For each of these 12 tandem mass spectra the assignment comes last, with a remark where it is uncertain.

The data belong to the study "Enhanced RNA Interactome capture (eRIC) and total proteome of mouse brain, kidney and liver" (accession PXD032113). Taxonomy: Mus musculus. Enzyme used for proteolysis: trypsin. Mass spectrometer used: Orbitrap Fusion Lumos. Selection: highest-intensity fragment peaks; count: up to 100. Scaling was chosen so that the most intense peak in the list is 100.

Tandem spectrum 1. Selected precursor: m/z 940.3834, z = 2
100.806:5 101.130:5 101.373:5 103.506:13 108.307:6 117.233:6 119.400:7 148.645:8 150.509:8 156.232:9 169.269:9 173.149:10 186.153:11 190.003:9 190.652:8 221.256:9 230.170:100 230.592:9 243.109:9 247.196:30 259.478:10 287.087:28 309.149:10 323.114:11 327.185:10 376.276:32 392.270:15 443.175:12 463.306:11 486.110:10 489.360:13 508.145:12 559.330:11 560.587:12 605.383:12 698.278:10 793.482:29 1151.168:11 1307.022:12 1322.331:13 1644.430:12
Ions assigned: no assignments
Interpretation: not identified
Precursor neutral mass: 1878.752 Da

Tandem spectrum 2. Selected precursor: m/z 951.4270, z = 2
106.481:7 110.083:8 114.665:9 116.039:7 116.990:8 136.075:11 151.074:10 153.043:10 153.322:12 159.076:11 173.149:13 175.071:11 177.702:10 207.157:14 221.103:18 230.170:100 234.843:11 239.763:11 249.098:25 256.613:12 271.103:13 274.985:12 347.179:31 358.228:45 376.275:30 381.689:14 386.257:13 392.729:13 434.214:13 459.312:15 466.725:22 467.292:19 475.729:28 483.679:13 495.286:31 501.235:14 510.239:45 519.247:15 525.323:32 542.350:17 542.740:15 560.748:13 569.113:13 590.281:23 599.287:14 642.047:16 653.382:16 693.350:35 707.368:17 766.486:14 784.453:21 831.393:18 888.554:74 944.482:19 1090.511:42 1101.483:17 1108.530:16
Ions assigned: no assignments
Interpretation: none found
Precursor neutral mass: 1900.839 Da

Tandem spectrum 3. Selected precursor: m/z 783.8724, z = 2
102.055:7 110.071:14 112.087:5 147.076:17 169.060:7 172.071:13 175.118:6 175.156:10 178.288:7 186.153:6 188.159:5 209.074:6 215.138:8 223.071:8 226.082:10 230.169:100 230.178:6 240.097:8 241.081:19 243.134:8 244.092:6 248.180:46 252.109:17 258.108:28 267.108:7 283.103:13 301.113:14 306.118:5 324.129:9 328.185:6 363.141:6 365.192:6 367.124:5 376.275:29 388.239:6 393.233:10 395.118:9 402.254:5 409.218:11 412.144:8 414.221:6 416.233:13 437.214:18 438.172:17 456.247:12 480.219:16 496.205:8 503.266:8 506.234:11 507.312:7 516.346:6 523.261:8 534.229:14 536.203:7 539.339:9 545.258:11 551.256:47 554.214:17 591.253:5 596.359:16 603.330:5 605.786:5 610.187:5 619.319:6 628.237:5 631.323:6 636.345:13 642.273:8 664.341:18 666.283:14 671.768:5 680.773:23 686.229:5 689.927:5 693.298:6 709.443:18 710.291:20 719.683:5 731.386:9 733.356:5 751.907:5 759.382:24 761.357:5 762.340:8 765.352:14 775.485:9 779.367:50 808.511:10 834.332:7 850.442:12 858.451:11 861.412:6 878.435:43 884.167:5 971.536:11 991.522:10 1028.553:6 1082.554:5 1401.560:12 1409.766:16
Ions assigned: no assignments
Interpretation: unassigned
Precursor neutral mass: 1565.730 Da

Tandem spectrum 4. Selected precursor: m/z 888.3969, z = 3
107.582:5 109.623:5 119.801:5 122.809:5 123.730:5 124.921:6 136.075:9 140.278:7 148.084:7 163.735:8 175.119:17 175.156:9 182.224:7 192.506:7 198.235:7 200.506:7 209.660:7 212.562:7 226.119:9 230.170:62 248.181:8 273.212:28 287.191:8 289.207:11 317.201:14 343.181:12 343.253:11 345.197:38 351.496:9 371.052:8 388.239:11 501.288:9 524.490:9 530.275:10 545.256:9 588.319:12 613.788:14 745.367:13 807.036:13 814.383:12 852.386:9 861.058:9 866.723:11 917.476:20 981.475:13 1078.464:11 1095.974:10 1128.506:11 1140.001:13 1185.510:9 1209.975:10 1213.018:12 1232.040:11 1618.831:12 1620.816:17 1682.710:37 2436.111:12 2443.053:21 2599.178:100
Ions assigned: no assignments
Interpretation: no reliable match
Precursor neutral mass: 2662.169 Da

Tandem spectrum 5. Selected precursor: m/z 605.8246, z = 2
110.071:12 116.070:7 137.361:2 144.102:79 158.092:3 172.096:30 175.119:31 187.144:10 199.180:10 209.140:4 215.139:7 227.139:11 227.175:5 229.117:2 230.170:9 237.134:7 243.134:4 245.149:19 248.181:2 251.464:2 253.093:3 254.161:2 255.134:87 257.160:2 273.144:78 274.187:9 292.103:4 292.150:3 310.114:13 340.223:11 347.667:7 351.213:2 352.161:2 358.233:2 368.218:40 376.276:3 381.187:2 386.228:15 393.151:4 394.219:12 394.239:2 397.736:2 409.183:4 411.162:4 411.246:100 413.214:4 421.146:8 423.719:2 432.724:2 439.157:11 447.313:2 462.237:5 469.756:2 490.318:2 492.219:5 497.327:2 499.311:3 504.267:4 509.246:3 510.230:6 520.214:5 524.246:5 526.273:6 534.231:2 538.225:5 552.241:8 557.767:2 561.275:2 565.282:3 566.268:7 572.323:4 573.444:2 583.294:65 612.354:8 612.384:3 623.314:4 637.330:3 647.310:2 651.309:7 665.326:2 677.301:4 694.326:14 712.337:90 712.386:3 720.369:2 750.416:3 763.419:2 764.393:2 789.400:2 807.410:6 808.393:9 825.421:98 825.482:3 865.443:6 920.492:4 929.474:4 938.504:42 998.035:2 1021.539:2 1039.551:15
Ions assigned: no assignments
Interpretation: unassigned
Precursor neutral mass: 1209.635 Da

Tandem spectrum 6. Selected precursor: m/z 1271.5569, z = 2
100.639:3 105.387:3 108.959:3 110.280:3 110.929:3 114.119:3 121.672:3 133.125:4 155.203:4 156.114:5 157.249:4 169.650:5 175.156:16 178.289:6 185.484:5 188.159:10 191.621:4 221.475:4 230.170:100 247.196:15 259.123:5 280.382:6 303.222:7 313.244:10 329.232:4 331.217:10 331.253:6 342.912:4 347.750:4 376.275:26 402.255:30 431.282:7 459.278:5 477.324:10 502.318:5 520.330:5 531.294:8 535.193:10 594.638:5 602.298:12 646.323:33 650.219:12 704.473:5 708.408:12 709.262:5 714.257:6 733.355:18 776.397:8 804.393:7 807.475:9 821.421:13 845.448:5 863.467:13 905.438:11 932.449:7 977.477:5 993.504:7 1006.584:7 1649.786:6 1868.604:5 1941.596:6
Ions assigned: no assignments
Interpretation: unassigned
Precursor neutral mass: 2541.099 Da

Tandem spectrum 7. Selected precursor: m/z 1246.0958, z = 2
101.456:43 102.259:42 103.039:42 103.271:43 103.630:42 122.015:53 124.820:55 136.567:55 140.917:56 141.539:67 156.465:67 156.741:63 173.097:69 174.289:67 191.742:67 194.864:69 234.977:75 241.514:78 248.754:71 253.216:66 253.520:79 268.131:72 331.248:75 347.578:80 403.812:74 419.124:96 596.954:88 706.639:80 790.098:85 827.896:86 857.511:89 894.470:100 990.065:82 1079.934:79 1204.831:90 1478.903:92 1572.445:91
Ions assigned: no assignments
Interpretation: no peptide assigned
Precursor neutral mass: 2490.177 Da

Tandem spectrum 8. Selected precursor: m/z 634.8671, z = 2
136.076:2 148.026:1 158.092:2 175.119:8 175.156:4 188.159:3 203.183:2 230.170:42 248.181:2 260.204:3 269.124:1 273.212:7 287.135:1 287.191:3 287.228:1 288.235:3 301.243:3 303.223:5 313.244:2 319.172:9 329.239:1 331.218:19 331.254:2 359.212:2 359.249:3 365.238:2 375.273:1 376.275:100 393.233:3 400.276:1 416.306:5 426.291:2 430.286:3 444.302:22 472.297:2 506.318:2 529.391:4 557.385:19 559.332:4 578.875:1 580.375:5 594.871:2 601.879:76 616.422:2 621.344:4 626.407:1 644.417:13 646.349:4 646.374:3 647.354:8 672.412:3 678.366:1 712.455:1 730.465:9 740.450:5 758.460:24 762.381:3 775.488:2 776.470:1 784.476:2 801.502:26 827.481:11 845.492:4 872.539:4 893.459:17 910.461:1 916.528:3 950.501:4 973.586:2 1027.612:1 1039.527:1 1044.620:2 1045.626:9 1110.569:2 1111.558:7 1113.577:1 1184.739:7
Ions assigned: no assignments
Interpretation: no peptide assigned
Precursor neutral mass: 1267.720 Da

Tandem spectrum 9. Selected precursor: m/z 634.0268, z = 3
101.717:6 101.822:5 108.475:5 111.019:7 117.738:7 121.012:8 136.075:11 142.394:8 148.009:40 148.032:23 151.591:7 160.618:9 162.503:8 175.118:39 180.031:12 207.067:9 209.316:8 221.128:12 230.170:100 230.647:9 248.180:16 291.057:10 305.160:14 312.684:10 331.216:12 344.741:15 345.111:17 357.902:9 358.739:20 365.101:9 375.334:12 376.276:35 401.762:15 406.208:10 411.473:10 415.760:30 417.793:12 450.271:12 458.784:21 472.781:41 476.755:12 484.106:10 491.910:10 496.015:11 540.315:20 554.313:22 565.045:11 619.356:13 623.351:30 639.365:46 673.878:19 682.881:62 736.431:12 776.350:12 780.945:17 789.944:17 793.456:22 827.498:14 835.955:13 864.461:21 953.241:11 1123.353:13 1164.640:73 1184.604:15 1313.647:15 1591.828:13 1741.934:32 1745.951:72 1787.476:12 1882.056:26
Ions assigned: no assignments
Interpretation: no peptide assigned
Precursor neutral mass: 1899.059 Da

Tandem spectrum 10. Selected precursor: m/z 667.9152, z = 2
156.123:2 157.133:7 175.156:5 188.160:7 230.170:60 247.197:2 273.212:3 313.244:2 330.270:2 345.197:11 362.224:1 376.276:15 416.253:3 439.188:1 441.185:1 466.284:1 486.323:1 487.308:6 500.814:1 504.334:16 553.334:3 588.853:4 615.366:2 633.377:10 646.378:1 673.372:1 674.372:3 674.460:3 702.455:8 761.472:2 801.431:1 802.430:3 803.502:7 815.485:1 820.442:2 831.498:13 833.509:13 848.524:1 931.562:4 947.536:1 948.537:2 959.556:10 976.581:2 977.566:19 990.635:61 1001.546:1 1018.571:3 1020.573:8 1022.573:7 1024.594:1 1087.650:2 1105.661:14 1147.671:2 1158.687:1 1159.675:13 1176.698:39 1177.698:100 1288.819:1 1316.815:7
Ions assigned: no assignments
Interpretation: no confident match
Precursor neutral mass: 1333.816 Da

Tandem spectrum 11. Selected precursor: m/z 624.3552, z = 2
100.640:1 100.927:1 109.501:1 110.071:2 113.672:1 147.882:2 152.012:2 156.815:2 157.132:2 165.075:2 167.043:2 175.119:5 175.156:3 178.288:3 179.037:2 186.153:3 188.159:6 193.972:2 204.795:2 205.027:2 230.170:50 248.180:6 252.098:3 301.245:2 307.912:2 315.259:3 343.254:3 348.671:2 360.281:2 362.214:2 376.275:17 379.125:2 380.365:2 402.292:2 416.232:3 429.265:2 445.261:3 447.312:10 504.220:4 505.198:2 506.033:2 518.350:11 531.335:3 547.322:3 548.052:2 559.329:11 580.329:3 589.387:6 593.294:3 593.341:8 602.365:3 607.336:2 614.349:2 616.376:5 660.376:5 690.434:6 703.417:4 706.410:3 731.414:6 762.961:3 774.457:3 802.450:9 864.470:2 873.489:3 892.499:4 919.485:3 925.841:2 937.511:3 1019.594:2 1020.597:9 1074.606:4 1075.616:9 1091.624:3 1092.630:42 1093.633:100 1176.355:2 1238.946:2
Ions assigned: no assignments
Interpretation: no peptide assigned
Precursor neutral mass: 1246.696 Da

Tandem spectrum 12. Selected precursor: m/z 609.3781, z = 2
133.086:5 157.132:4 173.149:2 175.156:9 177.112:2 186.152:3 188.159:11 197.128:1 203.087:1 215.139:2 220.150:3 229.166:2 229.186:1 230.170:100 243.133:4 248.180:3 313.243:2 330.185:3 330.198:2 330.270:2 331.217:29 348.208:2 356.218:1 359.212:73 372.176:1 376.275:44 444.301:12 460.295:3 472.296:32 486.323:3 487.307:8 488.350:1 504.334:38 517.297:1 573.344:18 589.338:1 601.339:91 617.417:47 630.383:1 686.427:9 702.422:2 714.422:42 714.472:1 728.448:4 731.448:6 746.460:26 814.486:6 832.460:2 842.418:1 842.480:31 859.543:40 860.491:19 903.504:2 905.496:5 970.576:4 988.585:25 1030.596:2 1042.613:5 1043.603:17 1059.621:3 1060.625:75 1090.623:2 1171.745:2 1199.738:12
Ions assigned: no assignments
Interpretation: not identified
Precursor neutral mass: 1216.742 Da